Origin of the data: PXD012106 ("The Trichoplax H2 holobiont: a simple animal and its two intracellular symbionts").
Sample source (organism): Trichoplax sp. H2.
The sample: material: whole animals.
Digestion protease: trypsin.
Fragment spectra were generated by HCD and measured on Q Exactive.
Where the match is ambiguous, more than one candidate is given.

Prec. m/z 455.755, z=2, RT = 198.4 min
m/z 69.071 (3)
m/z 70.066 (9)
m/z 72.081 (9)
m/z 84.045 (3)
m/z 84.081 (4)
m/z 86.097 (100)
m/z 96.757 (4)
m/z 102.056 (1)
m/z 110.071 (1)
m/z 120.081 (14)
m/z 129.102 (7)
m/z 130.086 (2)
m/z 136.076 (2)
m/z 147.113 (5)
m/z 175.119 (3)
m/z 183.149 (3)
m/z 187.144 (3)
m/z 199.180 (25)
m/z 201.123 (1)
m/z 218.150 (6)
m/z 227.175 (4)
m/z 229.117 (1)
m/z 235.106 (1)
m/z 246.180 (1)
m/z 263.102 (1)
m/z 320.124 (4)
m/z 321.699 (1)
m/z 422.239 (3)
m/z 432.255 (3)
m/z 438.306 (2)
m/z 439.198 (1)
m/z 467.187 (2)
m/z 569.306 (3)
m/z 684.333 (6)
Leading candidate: IIDFGFAK
Reliability: very strong
Share of listed intensity explained: 78%
Cleavages seen: 5 of 7
From protein: Ribosomal protein S6 kinase (TRIADDRAFT_60987, B3S9Q2)
Position in protein: 522-529
Precursor neutral mass: 909.495 Da
Ion assignments:
84.081 → Imm-K-NH3
86.097 → Imm-L/I
120.081 → Imm-F
129.102 → y1-H2O
130.086 → y1-NH3
147.113 → y1
199.180 → a2
201.123 → y2-NH3
218.150 → y2
227.175 → b2
229.117 → int(ID)
235.106 → int(DF-CO)
263.102 → int(DF)
320.124 → int(DFG)
422.239 → y4
569.306 → y5
684.333 → y6